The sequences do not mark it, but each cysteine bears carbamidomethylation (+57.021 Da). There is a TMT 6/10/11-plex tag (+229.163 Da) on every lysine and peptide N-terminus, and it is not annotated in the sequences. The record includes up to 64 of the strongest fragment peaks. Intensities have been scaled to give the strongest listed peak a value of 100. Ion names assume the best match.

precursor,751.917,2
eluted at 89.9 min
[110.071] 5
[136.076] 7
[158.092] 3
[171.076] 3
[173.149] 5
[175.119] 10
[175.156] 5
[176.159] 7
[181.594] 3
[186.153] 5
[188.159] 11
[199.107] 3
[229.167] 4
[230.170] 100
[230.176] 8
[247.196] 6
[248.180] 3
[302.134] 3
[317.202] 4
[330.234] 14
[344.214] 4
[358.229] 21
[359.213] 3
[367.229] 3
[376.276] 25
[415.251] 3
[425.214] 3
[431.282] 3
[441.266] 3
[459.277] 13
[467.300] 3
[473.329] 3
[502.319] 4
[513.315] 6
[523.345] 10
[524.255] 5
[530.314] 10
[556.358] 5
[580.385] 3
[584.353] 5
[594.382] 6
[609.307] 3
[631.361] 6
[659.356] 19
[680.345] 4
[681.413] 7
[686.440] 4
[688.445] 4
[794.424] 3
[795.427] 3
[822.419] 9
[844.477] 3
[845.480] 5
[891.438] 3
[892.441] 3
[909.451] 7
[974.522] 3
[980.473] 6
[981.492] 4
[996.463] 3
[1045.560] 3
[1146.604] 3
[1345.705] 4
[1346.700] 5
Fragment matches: y1 376.276, y2 523.345, y3 594.382, y4 681.413, y5 844.477, b1 358.229, b2 459.277, b3 530.314, b4 659.356, b5 822.419, b6 909.451, b2-H2O 441.266, b6-H2O 891.438, a1 330.234, a2 431.282, a3 502.319, a4 631.361, a5 794.424, int TAE 302.134, Y immonium 136.076, tag ion 230.170, a5 isotope 795.427, b6-H2O isotope 892.441
Peptide call: QTAEYSAFK
Certainty: 99%
Lower-ranked matches: none
Modifications: only the fixed ones; Molecular formula: C63[13C]8H109N13[15N]2O20; Calculated monoisotopic mass: 1501.8182 Da; Share of listed intensity explained: 61%; Bonds covered: 8 of 8; Measured neutral mass: 1501.819 Da

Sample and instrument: Sample source (organism): Sus scrofa domesticus. Sample conditions: material: lung tissue; tmt mix: control and hydrogen sulfide inhalation lung samples; fraction: fraction 4. Digestion of the proteins employed trypsin. Note that the data were acquired on Orbitrap Fusion Lumos with HCD fragmentation.